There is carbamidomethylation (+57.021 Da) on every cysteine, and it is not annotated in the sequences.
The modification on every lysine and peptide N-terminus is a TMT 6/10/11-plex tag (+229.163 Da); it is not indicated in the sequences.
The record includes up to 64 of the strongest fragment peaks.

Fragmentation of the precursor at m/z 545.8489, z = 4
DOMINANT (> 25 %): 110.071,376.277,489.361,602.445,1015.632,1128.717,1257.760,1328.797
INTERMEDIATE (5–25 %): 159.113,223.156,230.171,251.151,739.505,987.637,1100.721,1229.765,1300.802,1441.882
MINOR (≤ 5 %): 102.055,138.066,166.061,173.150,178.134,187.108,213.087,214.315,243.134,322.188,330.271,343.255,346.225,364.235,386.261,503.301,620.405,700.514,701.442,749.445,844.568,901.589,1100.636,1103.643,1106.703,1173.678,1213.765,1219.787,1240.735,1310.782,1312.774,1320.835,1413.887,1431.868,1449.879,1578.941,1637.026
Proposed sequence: LKGSGNLEAIHIIK, probability 99%
Modified residues: only the fixed ones; Theoretical neutral mass: 2179.3661 Da; Error: +0.2 ppm; Explained intensity: 90%; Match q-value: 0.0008; Protein: T-complex protein 1 subunit beta (CCT2, P78371); Position in protein: 190-203; Observed mass: 2179.366 Da; Residues the ladder does not order: G3-S4
Ion assignments: 1257.76: b8; 1328.80: b9; 110.07: H immonium; 489.36: y2; 1015.63: b6; 376.28: y1; 1128.72: b7; 602.45: y3; 230.17: intact tag; 1100.72: a7; 1229.77: a8; 739.51: y4; 223.16: internal IH-28; 1441.88: b10; 987.64: a6; 251.15: internal IH; 1300.80: a9; 901.59: b5; 102.06: E immonium; 1413.89: a10; 844.57: b4; 1240.74: b8-17; 700.51: b2; 1310.78: b9-18; 343.26: b1; 322.19: internal AIH; 1578.94: b11; 364.24: internal IHI; 243.13: internal LE

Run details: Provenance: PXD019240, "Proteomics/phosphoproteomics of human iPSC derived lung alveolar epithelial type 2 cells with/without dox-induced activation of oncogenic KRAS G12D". Organism: Homo sapiens. Sample conditions: strain: iPSC line with NKX2-1 GFP and SFTPC tdTomato reporters; material: iPSC-derived alveolar epithelial type 2 cells; genotype: doxycycline-inducible KRAS G12D in AAVS1; extract: whole proteome; tmt mix: doxycycline vs vehicle. The enzyme used for digestion was trypsin. The mass spectrometer was Q Exactive HF-X. Note that fragments of known charge are reported as if singly charged.